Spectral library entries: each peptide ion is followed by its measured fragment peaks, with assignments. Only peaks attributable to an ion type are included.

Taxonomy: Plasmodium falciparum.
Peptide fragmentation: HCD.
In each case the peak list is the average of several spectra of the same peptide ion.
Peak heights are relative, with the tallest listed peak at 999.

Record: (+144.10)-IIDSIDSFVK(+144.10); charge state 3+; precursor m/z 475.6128
* {145.109, 215} = cleaved tag
* {173.130, 31} = int SI-CO
* {175.072, 30} = int DS-CO
* {185.057, 25} = int DS-H2O
* {201.125, 24} = int SI
* {203.068, 25} = int DS
* {207.114, 121} = int SF-CO
* {229.120, 18} = int ID
* {230.199, 59} = a1
* {235.109, 33} = int SF
* {258.195, 149} = b1
* {291.217, 999} = y1
* {371.280, 74} = b2
* {390.286, 590} = y2
* {486.308, 255} = b3
* {537.356, 95} = y3
* {545.346, 28} = a4
* {555.330, 173} = b4-H2O
* {573.341, 264} = b4
* {624.388, 80} = y4
* {668.415, 54} = b5-H2O
* {686.426, 21} = b5
* {721.406, 20} = y5-H2O
* {739.416, 50} = y5
* {801.453, 72} = b6
* {870.476, 33} = b7-H2O
* {888.485, 16} = b7
Confidence: high

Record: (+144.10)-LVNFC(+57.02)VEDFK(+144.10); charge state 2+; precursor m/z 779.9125
* {133.043, 46} = immonium C(cam)
* {145.109, 592} = cleaved tag
* {201.124, 24} = int VE-CO
* {214.119, 30} = int VN
* {229.119, 17} = int VE
* {230.198, 174} = a1
* {232.112, 28} = int C(+57.02)V-CO
* {234.124, 26} = int NF-CO
* {245.078, 16} = int ED
* {258.194, 381} = b1
* {260.107, 25} = int C(+57.02)V
* {262.119, 24} = int NF
* {291.215, 480} = y1
* {308.107, 26} = int FC(+57.02)
* {329.268, 33} = a2
* {357.263, 126} = b2
* {361.188, 23} = int VNF
* {422.150, 39} = int NFC(+57.02)
* {438.284, 999} = y2
* {443.311, 46} = a3
* {471.306, 280} = b3
* {504.177, 27} = int C(+57.02)VED
* {521.219, 17} = int VNFC(+57.02)
* {535.301, 20} = y3-H2O
* {553.312, 166} = y3
* {590.380, 93} = a4
* {618.375, 119} = b4
* {664.344, 47} = y4-H2O
* {682.355, 138} = y4
* {771.403, 28} = parent-NH3++
* {877.477, 22} = b6
* {924.430, 18} = y6-NH3
* {941.454, 105} = y6
* {1006.519, 18} = b7
* {1088.522, 74} = y7
* {1121.544, 37} = b8
* {1185.541, 17} = y8-NH3
* {1202.565, 79} = y8
* {1301.634, 49} = y9
Confidence: high

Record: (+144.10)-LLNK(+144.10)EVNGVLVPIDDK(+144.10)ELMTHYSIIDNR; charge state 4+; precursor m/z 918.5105
* {110.071, 126} = immonium H
* {136.076, 70} = immonium Y
* {145.108, 139} = cleaved tag
* {175.119, 90} = y1
* {258.193, 119} = b1
* {289.162, 605} = y2
* {443.784, 221} = b5++
* {493.320, 114} = b6++
* {517.277, 85} = y4
* {550.340, 154} = b7++
* {578.851, 915} = b8++
* {628.385, 999} = b9++
* {684.926, 850} = b10++
* {717.390, 163} = y6
* {725.954, 83} = b11-NH3++
* {734.460, 176} = b11++
* {734.964, 178} = b11++ M+1
* {735.376, 171} = y17+++
* {735.712, 271} = y17+++ M+1
* {880.456, 141} = y7
* {882.463, 216} = y13++
* {914.254, 104} = parent-NH3++++
* {914.509, 90} = parent-NH3++++ M+1
* {939.981, 111} = y14++
* {1017.512, 75} = y8
* {1093.548, 73} = y17-H2O++
* {1094.054, 114} = y17-NH3++
* {1102.560, 887} = y17++
* {1118.556, 109} = y9
* {1152.100, 138} = y18++
* {1208.635, 113} = y19++
* {1255.764, 68} = b9
Confidence: high

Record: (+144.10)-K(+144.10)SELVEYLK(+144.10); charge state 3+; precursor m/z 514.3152
* {136.076, 265} = immonium Y
* {145.109, 224} = cleaved tag
* {201.124, 50} = int VE-CO
* {209.157, 42} = b1++
* {229.119, 54} = int VE
* {252.673, 103} = b2++
* {265.119, 49} = int EY-CO
* {274.189, 38} = y1-NH3
* {291.215, 999} = y1
* {293.114, 20} = int EY
* {317.194, 861} = b3++
* {330.167, 18} = int SEL
* {373.737, 431} = b4++
* {404.300, 671} = y2
* {423.272, 177} = b5++
* {487.793, 254} = b6++
* {508.307, 239} = parent-H2O+++
* {567.364, 315} = y3
* {569.325, 55} = b7++
* {633.382, 153} = b3
* {678.397, 97} = y4-H2O
* {696.408, 273} = y4
* {718.472, 40} = a4
* {746.467, 160} = b4
* {795.469, 194} = y5
* {845.536, 45} = b5
* {974.579, 45} = b6
Confidence: high

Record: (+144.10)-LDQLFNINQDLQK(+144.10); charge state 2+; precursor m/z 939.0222
* {145.109, 395} = cleaved tag
* {201.123, 90} = int DL-CO
* {228.135, 80} = int NI
* {229.119, 104} = int DL
* {230.198, 83} = a1
* {244.093, 90} = int DQ
* {258.193, 106} = b1
* {291.215, 999} = y1
* {373.220, 597} = b2
* {401.264, 212} = y2-H2O
* {402.246, 472} = y2-NH3
* {419.274, 184} = y2
* {473.285, 207} = a3
* {532.358, 620} = y3
* {586.369, 271} = a4
* {614.364, 710} = b4
* {647.385, 227} = y4
* {733.436, 64} = a5
* {758.421, 62} = y5-NH3
* {761.432, 161} = b5
* {775.443, 76} = y5
* {875.476, 234} = b6
* {889.488, 223} = y6
* {988.559, 70} = b7
* {1002.572, 69} = y7
* {1116.615, 91} = y8
Confidence: high